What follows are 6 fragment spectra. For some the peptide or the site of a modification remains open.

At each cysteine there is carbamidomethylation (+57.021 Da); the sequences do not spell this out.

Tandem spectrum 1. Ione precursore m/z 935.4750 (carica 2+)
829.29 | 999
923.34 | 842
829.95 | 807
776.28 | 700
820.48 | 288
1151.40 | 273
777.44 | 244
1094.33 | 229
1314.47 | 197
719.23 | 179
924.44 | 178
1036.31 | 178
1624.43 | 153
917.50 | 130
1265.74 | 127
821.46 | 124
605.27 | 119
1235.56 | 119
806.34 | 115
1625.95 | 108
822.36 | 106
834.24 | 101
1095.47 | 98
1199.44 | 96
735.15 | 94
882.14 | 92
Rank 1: VLPFVDYIFGNETEAR - 0.99
Monoisotopic mass: 1868.9309 Da
Matched peaks: 605.27 is y5, 719.23 is y6, 776.28 is y7, 777.44 is y7+i, 806.34 is a7, 820.48 is y14-H2O^2, 829.29 is y14^2, 834.24 is b7, 923.34 is y8, 924.44 is y8+i, 1036.31 is y9, 1094.33 is b9, 1095.47 is b9+i, 1151.40 is b10, 1199.44 is y10, 1265.74 is b11, 1314.47 is y11, 1624.43 is b14

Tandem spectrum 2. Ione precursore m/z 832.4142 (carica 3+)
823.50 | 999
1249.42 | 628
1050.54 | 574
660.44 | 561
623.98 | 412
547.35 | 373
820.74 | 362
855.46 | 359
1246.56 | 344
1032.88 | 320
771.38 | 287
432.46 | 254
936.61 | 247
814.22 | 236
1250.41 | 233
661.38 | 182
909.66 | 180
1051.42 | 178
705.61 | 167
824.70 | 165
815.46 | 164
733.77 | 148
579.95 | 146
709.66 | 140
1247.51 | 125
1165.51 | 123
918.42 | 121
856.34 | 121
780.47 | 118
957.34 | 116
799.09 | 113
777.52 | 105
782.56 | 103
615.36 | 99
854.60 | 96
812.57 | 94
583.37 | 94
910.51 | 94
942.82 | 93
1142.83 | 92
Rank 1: FKDGYMISSGYPVNLYIDSAVR - 0.99
Monoisotopic mass: 2494.2202 Da | Species: Oryza sativa
Matched peaks: 432.46 is y4, 547.35 is y5, 583.37 is a5, 623.98 is y11^2, 660.44 is y6, 661.38 is y6+i, 705.61 is y12^2, 771.38 is b14-H2O^2, 777.52 is y14^2, 780.47 is b14^2, 820.74 is y15^2, 823.50 is y7, 824.70 is y7+i, 855.46 is b7, 856.34 is b7+i, 909.66 is b16-H2O^2, 918.42 is b16^2, 936.61 is y8, 1032.88 is b18^2, 1050.54 is y9, 1051.42 is y9+i

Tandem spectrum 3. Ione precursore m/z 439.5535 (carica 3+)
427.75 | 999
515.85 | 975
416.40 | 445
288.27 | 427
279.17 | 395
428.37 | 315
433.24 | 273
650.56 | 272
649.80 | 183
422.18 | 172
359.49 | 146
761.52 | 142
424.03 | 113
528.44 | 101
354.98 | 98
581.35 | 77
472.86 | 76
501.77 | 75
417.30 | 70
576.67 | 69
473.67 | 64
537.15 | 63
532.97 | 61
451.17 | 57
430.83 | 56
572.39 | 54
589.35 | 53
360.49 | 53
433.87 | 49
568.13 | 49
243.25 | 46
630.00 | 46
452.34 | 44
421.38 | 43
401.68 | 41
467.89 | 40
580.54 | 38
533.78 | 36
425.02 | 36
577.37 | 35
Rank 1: unassigned

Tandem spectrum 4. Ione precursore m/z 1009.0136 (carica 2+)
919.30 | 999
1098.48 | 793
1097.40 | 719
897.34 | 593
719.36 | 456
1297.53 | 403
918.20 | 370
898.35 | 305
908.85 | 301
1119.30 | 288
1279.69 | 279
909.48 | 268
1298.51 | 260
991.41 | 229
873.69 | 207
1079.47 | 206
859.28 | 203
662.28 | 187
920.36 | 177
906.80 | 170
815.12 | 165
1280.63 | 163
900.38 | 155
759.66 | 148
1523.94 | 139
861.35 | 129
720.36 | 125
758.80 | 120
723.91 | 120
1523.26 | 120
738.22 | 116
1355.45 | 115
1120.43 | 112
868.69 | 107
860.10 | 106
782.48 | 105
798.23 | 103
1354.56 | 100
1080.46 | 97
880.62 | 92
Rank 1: no confident match

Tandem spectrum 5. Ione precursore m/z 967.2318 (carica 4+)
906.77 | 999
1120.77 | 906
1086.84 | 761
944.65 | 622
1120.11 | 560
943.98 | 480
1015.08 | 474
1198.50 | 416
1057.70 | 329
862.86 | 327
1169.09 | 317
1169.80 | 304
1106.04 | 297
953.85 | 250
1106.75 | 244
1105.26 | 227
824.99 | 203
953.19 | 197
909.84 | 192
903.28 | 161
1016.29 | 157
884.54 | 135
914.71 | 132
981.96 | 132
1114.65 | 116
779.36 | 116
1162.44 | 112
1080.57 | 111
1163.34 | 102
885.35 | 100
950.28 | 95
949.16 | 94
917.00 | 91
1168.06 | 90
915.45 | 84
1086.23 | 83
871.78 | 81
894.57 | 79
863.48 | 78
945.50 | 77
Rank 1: unassigned

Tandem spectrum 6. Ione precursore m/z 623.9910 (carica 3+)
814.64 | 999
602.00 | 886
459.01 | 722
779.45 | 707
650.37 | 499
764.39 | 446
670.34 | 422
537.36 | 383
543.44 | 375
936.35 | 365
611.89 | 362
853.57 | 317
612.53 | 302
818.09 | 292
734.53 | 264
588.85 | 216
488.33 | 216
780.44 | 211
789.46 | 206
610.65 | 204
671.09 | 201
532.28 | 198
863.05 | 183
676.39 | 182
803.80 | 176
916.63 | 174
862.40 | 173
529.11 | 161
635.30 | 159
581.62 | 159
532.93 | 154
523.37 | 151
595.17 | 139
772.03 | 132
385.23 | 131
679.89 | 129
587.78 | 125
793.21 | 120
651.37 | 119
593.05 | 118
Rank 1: EICKYLFHEGVLYAK - 0.99
Monoisotopic mass: 1868.9495 Da | Species: Oryza sativa
Matched peaks: 385.23 is b3-H2O, 459.01 is y8^2, 532.28 is y9^2, 543.44 is y13^3, 588.85 is y10^2, 602.00 is b9-H2O^2, 610.65 is b9^2, 650.37 is y6, 651.37 is y6+i, 670.34 is y11^2, 676.39 is b5-H2O, 679.89 is b11-H2O^2, 734.53 is y12^2, 779.45 is y7, 780.44 is y7+i, 789.46 is b6-H2O, 814.64 is y13^2, 818.09 is b13-H2O^2, 853.57 is b14-H2O^2, 916.63 is y8

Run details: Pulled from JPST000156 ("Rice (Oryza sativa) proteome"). The origin of the sample is Oryza sativa. Protease used: trypsin. Instrument | LTQ Orbitrap. Low-resolution MS/MS; allow 0.5 m/z on fragment masses.